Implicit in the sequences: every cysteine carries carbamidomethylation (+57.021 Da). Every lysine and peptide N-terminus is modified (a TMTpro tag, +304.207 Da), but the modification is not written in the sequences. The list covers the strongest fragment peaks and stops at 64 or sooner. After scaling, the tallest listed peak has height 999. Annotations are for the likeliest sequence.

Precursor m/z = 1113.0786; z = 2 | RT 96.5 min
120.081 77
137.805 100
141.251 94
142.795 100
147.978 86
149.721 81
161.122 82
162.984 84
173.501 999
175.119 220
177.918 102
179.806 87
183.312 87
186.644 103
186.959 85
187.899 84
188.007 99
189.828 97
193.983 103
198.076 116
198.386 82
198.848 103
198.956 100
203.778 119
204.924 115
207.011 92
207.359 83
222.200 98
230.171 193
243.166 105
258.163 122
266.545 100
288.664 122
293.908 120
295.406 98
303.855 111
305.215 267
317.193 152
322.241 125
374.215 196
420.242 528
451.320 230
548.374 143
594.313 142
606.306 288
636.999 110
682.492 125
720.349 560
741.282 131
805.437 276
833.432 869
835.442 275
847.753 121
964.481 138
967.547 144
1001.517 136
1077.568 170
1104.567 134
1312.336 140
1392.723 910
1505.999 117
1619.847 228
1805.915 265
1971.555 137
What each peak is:
- 175.119: y1
- 317.193: y3
- 374.215: y4
- 835.442: y8
- 964.481: y9
- 1077.568: y10
- 1392.723: y13
- 1619.847: y16
- 1805.915: y18
- 420.242: b1
- 606.306: b3
- 720.349: b5
- 833.432: b6
- 1001.517: b8
- 805.437: a6
- 1104.567: p-17^2
- 120.081: imm F
- 305.215: cleaved tag
Best candidate: DGEGGLPAFLENSFIGAAR
Confidence in the match: secure
PTMs: only the fixed ones; Precursor error: -1.0 ppm; Matched intensity: 49%; Cleavages seen: 11 of 18; Neutral mass: 2224.143 Da

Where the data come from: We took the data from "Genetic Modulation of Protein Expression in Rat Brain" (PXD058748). Source species: Rattus norvegicus. The digest was prepared with trypsin. Spectra were acquired by HCD fragmentation; the instrument was Orbitrap Fusion.